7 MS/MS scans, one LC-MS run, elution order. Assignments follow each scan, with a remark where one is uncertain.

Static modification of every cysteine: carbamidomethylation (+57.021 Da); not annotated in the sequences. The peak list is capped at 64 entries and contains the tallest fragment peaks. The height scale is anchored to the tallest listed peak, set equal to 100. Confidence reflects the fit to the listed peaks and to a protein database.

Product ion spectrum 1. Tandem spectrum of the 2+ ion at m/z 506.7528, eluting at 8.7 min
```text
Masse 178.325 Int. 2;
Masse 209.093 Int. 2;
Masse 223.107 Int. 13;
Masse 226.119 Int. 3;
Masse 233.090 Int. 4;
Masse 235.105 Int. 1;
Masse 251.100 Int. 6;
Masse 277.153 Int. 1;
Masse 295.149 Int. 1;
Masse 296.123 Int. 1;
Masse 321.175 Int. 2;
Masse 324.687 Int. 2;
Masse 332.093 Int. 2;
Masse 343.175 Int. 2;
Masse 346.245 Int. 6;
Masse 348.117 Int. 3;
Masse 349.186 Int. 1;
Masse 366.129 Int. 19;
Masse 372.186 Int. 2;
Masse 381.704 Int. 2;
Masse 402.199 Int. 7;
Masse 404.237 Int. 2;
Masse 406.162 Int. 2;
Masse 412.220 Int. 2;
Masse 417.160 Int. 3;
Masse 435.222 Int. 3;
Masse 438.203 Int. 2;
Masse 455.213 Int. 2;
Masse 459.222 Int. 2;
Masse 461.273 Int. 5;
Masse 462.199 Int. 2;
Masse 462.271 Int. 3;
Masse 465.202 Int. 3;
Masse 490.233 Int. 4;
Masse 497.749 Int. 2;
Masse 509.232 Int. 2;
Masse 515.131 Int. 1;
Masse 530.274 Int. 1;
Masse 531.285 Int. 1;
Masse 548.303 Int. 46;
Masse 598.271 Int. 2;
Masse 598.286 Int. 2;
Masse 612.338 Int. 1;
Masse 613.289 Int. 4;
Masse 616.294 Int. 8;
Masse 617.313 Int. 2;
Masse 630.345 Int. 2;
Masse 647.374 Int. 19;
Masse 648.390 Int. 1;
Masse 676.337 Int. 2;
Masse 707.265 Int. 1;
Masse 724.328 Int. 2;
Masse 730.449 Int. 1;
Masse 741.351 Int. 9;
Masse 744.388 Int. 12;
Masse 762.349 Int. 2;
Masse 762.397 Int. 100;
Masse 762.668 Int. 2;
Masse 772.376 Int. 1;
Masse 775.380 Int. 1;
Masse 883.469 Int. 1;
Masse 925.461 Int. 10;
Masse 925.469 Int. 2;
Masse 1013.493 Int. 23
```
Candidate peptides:
1. SYDVSDKAK [secure]
Calculated monoisotopic mass: 1011.4873 Da; Protein match: Chemotaxis protein MotB (SAMN05444388_11065, A0A1M5SNU0); Order not shown by the fragments: K7-K9
Explained peaks: 346.245 y3, 461.273 y4, 548.303 y5, 647.374 y6, 762.397 y7, 381.704 y7++, 925.461 y8, 251.100 b2, 366.129 b3, 465.202 b4, 531.285 y5-NH3, 630.345 y6-NH3, 744.388 y7-H2O, 233.090 b2-H2O, 348.117 b3-H2O, 223.107 a2, 497.749 prec-H2O++, 402.199 int SDKA, 417.160 int DVSD

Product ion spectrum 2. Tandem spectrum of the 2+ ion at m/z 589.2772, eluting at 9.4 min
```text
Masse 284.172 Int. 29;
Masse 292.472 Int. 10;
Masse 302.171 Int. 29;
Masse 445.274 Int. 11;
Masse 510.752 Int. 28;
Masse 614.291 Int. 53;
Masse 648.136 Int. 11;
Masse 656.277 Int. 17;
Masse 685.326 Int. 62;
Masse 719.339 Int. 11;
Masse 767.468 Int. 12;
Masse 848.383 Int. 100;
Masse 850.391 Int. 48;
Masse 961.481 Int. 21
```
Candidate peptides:
1. SEIYAN[Deamidated]NTHK [uncertain]
2. SEIYANN[Deamidated]THK [uncertain]
The doubt is over which residue is modified.
Protein match: Phosphate acetyltransferase (SAMN05444388_10446, A0A1M5M4L0)
Explained peaks, assuming the first: 284.172 y2, 614.291 y5, 685.326 y6, 848.383 y7, 961.481 y8, 302.171 a3

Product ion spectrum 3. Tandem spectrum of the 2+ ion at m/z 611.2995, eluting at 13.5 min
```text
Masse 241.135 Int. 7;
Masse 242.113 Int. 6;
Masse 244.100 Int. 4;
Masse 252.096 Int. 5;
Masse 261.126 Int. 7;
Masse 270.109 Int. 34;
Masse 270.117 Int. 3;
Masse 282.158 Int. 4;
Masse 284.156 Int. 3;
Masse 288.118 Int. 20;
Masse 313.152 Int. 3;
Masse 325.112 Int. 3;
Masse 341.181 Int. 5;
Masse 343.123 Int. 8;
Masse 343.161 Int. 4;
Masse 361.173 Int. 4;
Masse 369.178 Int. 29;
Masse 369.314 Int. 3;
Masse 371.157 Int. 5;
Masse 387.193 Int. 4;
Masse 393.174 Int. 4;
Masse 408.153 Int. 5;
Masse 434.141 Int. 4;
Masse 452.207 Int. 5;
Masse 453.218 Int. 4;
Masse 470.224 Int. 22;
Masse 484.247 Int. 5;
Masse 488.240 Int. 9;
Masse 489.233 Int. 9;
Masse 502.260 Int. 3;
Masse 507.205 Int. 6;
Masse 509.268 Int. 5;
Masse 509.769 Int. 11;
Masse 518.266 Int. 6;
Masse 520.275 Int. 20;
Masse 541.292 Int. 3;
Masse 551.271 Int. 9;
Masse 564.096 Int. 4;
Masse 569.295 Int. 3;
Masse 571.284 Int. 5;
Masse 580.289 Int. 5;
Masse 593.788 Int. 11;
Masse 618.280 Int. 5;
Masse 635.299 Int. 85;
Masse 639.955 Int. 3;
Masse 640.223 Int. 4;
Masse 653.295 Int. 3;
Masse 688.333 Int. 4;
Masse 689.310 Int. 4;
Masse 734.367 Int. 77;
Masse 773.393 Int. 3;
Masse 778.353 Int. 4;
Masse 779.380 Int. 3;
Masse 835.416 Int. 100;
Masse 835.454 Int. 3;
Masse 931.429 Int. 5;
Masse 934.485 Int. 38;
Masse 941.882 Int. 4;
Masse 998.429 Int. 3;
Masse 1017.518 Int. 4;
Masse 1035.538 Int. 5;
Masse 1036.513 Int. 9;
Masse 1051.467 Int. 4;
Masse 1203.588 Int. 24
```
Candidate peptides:
1. DATVTVN[Deamidated]GSTQK [secure]
Calculated monoisotopic mass: 1220.5885 Da; Protein match: GspD-like type II secretion system secretin protein (Fjoh_0618, A5FMB4); Order not shown by the fragments: D1-A2, G8-K12
Explained peaks: 520.275 y5, 635.299 y6, 734.367 y7, 835.416 y8, 934.485 y9, 1035.538 y10, 518.266 y10++, 288.118 b3, 387.193 b4, 488.240 b5, 502.260 y5-H2O, 618.280 y6-NH3, 1017.518 y10-H2O, 509.268 y10-H2O++, 270.109 b3-H2O, 369.178 b4-H2O, 470.224 b5-H2O, 569.295 b6-H2O

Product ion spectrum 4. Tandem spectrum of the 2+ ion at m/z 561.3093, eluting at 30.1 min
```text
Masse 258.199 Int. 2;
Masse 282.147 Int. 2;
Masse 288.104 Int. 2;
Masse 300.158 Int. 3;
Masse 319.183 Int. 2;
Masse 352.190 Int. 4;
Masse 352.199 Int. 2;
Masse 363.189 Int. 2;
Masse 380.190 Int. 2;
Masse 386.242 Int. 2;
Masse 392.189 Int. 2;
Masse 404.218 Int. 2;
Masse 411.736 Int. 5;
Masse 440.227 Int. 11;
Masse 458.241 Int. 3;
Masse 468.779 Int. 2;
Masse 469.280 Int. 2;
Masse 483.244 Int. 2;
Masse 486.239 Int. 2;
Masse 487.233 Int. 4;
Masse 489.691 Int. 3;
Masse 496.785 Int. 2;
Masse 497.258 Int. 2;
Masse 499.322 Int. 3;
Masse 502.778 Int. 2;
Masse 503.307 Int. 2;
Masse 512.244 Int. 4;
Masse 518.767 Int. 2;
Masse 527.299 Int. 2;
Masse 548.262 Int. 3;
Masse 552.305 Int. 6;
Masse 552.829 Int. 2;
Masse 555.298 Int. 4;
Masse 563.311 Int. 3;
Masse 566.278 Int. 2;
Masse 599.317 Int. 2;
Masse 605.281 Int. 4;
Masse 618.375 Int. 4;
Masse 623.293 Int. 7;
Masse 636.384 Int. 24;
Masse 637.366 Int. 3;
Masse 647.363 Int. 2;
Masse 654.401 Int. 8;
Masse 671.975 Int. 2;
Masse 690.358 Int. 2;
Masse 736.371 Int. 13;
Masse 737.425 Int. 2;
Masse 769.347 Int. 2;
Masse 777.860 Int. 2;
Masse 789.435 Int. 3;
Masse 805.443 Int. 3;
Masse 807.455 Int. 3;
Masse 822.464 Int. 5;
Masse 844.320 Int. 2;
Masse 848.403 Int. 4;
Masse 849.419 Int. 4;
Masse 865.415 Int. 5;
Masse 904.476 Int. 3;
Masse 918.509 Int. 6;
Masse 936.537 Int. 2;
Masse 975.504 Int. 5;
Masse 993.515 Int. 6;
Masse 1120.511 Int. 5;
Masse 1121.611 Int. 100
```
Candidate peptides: not identified

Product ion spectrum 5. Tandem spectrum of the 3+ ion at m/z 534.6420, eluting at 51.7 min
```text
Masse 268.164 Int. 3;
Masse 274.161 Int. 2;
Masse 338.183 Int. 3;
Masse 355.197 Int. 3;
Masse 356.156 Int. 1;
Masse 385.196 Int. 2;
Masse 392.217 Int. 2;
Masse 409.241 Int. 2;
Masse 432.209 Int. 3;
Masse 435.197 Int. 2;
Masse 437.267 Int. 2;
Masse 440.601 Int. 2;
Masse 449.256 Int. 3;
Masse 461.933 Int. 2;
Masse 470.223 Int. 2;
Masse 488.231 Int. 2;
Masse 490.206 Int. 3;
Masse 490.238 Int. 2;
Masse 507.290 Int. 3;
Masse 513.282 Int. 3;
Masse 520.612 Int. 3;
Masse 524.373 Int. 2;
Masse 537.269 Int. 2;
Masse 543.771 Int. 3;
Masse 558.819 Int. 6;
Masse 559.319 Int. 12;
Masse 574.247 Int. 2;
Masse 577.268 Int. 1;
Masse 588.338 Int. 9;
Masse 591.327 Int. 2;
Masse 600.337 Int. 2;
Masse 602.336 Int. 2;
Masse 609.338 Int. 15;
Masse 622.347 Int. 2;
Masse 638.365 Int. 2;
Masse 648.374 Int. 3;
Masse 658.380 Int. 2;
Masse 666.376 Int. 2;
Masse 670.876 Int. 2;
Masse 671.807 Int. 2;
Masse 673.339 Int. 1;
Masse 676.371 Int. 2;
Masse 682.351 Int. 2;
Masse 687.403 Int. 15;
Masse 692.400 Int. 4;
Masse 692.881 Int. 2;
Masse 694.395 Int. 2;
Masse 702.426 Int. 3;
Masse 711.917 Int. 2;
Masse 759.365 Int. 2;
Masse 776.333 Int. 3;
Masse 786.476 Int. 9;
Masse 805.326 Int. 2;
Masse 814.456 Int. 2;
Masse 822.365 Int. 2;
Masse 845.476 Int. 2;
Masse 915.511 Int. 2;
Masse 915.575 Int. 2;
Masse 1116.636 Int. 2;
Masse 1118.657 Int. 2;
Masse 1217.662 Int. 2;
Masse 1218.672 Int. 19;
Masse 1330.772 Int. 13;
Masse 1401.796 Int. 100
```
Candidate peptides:
1. SIALTSDKVVT[Dehydrated]LSGTK [favoured]
2. SIALTSDKVVTLSGT[Dehydrated]K [outside chance]
The doubt is over which residue is modified.
Protein match: Uncharacterized conserved protein (SAMN05444388_11022, A0A1M5SJA8)
Explained peaks, assuming the first: 392.217 y4, 588.338 y6, 687.403 y7, 786.476 y8, 1116.636 y11, 558.819 y11++, 1217.662 y12, 609.338 y12++, 1330.772 y13, 1401.796 y14, 915.511 b9, 600.337 y12-H2O++, 692.400 y14-H2O++, 692.881 y14-NH3++, 449.256 b9-H2O++, 432.209 int TSDK

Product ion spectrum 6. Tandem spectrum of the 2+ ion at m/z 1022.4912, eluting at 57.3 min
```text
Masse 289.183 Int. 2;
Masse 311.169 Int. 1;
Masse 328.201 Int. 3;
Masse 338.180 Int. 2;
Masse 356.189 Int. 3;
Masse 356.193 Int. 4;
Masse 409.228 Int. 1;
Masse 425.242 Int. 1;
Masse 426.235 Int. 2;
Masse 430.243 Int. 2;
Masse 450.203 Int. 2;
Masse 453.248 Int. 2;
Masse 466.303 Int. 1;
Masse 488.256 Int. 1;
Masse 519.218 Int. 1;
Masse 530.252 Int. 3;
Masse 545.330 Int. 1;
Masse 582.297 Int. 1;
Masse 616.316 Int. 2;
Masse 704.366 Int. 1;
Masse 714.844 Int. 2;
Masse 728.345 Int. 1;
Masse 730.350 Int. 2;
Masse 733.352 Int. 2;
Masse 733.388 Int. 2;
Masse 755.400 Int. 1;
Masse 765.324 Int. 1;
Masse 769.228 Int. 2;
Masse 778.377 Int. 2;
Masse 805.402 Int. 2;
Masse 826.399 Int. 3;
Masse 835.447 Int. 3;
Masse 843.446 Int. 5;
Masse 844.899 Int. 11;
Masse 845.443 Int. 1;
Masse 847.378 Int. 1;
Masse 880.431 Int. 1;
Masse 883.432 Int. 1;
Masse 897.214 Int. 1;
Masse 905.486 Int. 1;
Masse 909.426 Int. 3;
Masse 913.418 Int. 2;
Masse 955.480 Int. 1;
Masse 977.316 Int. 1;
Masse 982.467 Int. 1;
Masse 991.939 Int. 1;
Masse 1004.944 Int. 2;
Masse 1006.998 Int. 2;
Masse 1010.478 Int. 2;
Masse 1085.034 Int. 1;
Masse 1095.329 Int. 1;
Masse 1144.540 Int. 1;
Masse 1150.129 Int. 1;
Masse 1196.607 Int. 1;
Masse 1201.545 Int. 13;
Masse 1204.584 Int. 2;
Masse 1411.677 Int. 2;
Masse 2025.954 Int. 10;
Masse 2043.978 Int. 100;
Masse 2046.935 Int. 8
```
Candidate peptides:
1. INGAPYQVGYFTNDSQAAK [probable]
Calculated monoisotopic mass: 2042.9698 Da; Protein match: Iron complex outermembrane recepter protein (SAMN05444388_101451, A0A1M5GK54); Order not shown by the fragments: I1-G3, Q7-V8, Y10-T12, N13-Q16, A17-K19
Explained peaks: 289.183 y3, 733.352 y7, 1144.540 y10, 1201.545 y11, 714.844 y13++, 844.899 y15++, 880.431 y16++, 356.193 b4, 453.248 b5, 616.316 b6, 843.446 b8, 1411.677 y13-NH3, 338.180 b4-H2O, 826.399 b8-NH3, 883.432 b9-NH3, 328.201 a4, 2043.978 prec, 488.256 int PYQV

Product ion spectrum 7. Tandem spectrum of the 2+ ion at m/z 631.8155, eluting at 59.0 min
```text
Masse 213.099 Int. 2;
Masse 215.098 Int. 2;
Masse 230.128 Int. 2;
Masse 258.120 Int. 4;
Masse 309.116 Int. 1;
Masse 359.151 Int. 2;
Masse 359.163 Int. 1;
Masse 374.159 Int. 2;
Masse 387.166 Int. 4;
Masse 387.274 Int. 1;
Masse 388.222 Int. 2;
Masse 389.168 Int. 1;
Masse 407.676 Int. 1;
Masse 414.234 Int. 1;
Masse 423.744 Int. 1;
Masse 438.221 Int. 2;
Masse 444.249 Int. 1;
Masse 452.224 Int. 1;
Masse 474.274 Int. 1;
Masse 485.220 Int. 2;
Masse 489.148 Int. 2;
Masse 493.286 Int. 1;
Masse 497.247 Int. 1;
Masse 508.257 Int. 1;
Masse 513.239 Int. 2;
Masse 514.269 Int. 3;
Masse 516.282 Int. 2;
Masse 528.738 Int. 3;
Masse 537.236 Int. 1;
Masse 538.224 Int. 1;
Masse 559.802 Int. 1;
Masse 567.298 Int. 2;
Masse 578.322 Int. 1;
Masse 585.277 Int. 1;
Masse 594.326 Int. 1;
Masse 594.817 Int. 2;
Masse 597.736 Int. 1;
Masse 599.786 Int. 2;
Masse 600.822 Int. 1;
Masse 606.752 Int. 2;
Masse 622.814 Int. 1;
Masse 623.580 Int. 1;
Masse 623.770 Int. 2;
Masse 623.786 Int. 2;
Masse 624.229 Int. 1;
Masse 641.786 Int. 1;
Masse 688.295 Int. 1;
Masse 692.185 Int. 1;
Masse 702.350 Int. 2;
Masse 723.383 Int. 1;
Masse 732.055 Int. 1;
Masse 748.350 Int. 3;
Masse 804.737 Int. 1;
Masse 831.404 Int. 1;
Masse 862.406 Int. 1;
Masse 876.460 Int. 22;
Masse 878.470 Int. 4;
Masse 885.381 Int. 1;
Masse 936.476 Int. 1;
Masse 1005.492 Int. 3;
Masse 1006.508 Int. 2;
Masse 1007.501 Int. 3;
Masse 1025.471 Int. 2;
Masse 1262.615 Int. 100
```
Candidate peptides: unidentified

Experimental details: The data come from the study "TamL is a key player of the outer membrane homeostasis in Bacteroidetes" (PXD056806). This one is from Flavobacterium johnsoniae. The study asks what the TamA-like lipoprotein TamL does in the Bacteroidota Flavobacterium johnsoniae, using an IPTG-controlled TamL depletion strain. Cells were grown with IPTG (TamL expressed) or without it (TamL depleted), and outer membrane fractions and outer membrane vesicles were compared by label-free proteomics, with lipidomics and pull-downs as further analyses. Conditions of this sample: medium: CYE medium. Cleaved with trypsin. Mass spectrometer: timsTOF Pro.